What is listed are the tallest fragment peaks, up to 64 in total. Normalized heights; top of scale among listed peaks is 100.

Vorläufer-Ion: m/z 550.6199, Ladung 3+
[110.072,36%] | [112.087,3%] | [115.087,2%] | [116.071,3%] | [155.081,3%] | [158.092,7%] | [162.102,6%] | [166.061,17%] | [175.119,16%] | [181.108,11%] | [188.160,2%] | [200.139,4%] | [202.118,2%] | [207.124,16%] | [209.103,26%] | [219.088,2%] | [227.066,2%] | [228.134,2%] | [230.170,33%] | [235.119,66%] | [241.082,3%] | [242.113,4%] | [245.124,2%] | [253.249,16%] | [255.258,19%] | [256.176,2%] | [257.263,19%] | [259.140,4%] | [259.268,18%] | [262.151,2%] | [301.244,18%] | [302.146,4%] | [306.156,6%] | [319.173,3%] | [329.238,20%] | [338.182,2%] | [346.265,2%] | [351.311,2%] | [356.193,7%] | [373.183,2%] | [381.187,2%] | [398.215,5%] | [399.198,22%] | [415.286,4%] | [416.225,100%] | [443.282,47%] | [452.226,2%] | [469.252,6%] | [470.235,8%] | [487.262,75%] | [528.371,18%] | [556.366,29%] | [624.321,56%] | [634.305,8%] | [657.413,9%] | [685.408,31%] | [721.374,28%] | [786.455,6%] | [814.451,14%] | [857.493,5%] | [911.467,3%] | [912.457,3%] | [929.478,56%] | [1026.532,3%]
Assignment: (+229.16)-VNLEEDPHAPGSR [99%]
Modified residues: a TMT 6/10/11-plex tag on the N-terminus
Elemental formula: C67[13C]4H113N20[15N]O24
Precursor mass error: +0.4 ppm
Matched intensity: 84%
Bonds covered: 12 of 12
Protein: Low-temperature-induced 65 kDa protein (KIW84_012911, A0A9D5BIT4)
Protein positions: 136-148
Species: Pisum sativum
Precursor neutral mass: 1648.838 Da
Matched peaks:
175.12 y1 +R
262.15 y2 +S
319.17 y3 +G
416.23 y4 +P
487.26 y5 +A
624.32 y6 +H
721.37 y7 +P
329.24 b1 +(+229.16)-V
443.28 b2 +N
556.37 b3 +L
685.41 b4 +E
814.45 b5 +E
929.48 b6 +D
1026.53 b7 +P
158.09 y1-17
245.12 y2-17
302.15 y3-17
398.22 y4-18
399.20 y4-17
469.25 y5-18
470.24 y5-17
911.47 b6-18
912.46 b6-17
301.24 a1
415.29 a2
528.37 a3
657.41 a4
786.46 a5
155.08 internal PG
181.11 internal HA-28
200.14 internal NL-28
207.12 internal PH-28
209.10 internal HA
228.13 internal NL
235.12 internal PH
242.11 internal PGS
306.16 internal PHA
110.07 H immonium
112.09 R-17 immonium
230.17 tag ion

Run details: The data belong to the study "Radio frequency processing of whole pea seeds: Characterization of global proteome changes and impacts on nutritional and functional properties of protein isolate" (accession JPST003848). Organism(s): Lathyrus oleraceus subsp. oleraceus. Sample details: material: seed protein isolate. The peptides result from digestion with trypsin. Acquired on Q Exactive.